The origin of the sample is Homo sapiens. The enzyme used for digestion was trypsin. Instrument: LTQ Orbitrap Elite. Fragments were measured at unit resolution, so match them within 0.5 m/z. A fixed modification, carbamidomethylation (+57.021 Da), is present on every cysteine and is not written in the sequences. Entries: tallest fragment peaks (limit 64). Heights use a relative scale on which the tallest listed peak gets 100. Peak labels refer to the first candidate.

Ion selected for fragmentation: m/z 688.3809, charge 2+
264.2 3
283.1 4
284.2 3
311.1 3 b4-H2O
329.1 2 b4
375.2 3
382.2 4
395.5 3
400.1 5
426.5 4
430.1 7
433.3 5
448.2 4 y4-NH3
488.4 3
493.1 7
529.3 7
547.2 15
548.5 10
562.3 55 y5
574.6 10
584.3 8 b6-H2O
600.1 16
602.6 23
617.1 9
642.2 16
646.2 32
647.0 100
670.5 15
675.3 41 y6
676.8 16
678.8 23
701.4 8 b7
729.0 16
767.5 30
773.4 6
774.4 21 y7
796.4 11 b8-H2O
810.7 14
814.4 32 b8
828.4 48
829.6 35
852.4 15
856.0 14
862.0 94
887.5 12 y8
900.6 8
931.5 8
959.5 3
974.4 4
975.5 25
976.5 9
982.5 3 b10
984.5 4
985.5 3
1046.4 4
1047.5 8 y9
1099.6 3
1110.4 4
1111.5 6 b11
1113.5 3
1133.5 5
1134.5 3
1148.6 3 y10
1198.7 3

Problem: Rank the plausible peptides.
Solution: AGVTCIVLPAENK[Label:2H(4)]
P(correct): 0.99

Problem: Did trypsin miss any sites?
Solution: Zero missed sites.